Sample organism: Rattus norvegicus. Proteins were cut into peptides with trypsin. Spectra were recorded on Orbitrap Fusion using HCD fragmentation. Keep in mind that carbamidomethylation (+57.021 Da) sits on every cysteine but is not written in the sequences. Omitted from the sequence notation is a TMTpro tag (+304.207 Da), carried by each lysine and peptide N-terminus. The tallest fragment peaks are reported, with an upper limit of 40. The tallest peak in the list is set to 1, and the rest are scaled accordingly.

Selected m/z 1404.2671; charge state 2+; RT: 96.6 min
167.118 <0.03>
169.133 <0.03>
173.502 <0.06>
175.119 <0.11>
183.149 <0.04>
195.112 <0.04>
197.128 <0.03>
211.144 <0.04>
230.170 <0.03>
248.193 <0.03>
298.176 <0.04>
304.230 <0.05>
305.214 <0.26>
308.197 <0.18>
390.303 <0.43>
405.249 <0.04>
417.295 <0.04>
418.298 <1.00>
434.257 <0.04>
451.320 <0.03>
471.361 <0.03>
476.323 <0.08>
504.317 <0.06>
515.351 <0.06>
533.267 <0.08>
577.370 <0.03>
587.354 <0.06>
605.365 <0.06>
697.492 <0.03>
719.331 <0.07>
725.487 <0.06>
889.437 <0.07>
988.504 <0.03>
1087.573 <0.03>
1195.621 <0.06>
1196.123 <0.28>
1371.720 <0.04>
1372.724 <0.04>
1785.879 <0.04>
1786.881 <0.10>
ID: LPPLPVTPGMEGAGVVVAVGEGVSDR
Confidence: 90%
Theoretical neutral mass: 2806.5224 Da | Precursor mass error: -1.0 ppm | Intensity explained: 78% | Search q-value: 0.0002 | Neutral mass: 2806.520 Da
Fragment annotation: 167.118 (int. PP-28); 169.133 (int. PV-28); 175.119 (y(1)); 183.149 (int. PL-28); 195.112 (int. PP); 197.128 (int. PV); 211.144 (int. PL); 298.176 (int. PVT); 305.214 (cleaved tag); 308.197 (int. PPL); 390.303 (a(1)); 405.249 (int. PPLP); 418.298 (b(1)); 504.317 (int. PPLPV); 515.351 (b(2)); 533.267 (y(5)); 605.365 (int. PPLPVT); 697.492 (a(4)); 719.331 (y(7)); 725.487 (b(4)); 889.437 (y(9)); 988.504 (y(10)); 1087.573 (y(11)); 1195.621 (y(25)(2+)); 1371.720 (y(15)); 1372.724 (y(15) 13C); 1785.879 (y(19))